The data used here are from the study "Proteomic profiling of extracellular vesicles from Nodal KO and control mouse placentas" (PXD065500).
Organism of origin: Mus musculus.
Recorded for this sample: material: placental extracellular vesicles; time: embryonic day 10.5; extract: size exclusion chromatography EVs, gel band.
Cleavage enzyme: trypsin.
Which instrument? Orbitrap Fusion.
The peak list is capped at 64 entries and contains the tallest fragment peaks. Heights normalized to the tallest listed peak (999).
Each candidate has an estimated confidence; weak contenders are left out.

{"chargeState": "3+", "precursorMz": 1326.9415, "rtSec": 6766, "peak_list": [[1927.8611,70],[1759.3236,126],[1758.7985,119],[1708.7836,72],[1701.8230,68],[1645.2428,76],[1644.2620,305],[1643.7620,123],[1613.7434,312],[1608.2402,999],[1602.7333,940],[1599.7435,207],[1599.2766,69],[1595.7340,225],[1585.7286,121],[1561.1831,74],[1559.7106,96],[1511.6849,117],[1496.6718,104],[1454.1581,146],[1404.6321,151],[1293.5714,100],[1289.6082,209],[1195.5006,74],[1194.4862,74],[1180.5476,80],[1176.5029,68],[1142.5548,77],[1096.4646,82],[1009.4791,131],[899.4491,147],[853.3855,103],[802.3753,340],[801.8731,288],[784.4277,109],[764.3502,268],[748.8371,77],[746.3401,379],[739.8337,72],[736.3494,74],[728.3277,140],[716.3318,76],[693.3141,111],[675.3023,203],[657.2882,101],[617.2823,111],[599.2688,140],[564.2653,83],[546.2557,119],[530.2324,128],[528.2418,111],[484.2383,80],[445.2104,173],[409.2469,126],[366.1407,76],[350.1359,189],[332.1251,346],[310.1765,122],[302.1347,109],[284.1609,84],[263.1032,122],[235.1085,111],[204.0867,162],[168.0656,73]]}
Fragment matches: 310.1765 [y2+], 409.2469 [y3+], 784.4277 [y6+], 899.4491 [y7+], 1142.5548 [y9+], 1289.6082 [y10+], 1404.6321 [y11+], 1602.7333 [y13+], 801.8731 [y13++], 1701.8230 [y14+], 1559.7106 [y28++], 1608.2402 [y29++], 1643.7620 [y30++], 1758.7985 [y32++], 263.1032 [b2+], 350.1359 [b3+], 564.2653 [b5+], 693.3141 [b6+], 764.3502 [b7+], 1293.5714 [b12+], 1585.7286 [y13-NH3+], 1599.7435 [y29-NH3++], 332.1251 [b3-H2O+], 445.2104 [b4-H2O+], 546.2557 [b5-H2O+], 675.3023 [b6-H2O+], 746.3401 [b7-H2O+], 235.1085 [a2+], 736.3494 [a7+], 284.1609 [SVP internal], 302.1347 [TEA internal], 530.2324 [PPGYD internal], 802.3753 [y13++ M+1], 1644.2620 [y30++ M+1], 1759.3236 [y32++ M+1]
Proposed sequence: DFSLTEAPPGYDSVHGVSETTSVPTDFQDDEFVVYK
Confidence: highly likely, 90%
Runners-up: none close
Modified residues: none
Theoretical neutral mass: 3977.8007 Da
Precursor error: +0.5 ppm
Share of listed intensity explained: 70%
Bond coverage: 17 of 35
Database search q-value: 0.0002
From protein: Protein mono-ADP-ribosyltransferase PARP4 (Parp4, E9PYK3)
Location: 510-545
Order taken from the database: D1-F2, P9-D12, S13-S22, P24-T25, Q28-D29, E31-V33, Y35-K36